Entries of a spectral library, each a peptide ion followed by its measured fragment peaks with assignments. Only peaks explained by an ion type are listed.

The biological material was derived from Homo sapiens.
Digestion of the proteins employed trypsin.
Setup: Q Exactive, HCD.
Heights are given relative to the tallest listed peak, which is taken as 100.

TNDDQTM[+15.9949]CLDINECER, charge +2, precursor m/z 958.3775
175.119:52 [y1]
188.103:8 [a2]
198.088:9 [b2-H2O]
199.071:10 [b2-NH3]
216.098:47 [b2]
230.077:19 [int(ND)]
244.094:10 [int(DQ)]
304.162:9 [y2]
313.113:9 [b3-H2O]
314.097:17 [b3-NH3]
331.123:24 [b3]
359.120:8 [int(DDQ)]
407.169:38 [y3]
429.122:16 [b4-NH3]
446.151:24 [b4]
536.212:23 [y4]
574.210:9 [b5]
633.234:13 [y5-NH3]
650.259:81 [y5]
763.342:100 [y6]
878.367:83 [y7]
991.454:42 [y8]
1094.460:71 [y9]
1177.497:54 [y10-CH4SO]
1241.496:20 [y10]
1278.544:67 [y11-CH4SO]
1342.531:16 [y11]
1406.612:13 [y12-CH4SO]
1521.629:9 [y13-CH4SO]
How sure: high, 99%

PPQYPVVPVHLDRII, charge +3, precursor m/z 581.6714
136.076:70 [immonium Y]
296.197:43 [int(PVV)]
323.171:25 [b3]
383.731:50 [y6++]
389.181:25 [int(PQY)]
401.286:48 [y3]
458.240:22 [a4]
481.790:16 [y8++]
486.234:75 [b4]
516.314:31 [y4]
585.305:13 [int(PQYPV)]
629.400:76 [y5]
682.356:69 [b6]
766.457:63 [y6]
781.425:43 [b7]
865.527:21 [y7]
962.577:100 [y8]
1257.759:14 [y11]
How sure: high, 99%

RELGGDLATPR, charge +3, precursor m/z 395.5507
84.045:7 [immonium E-H2O]
86.097:100 [immonium L/I]
88.040:10 [immonium D]
112.087:7 [immonium R-NH3]
157.108:4 [y1-H2O]
158.092:5 [y1-NH3]
175.119:36 [y1]
255.144:18 [y2-NH3]
269.124:4 [b2-NH3]
272.171:26 [y2]
286.150:7 [b2]
373.218:25 [y3]
399.235:7 [b3]
426.244:23 [y4-H2O]
444.255:42 [y4]
456.254:10 [b4]
485.284:4 [a5]
513.276:13 [b5]
557.335:9 [y5]
611.281:9 [b6-NH3]
628.307:94 [b6]
741.390:6 [b7]
How sure: high, 99%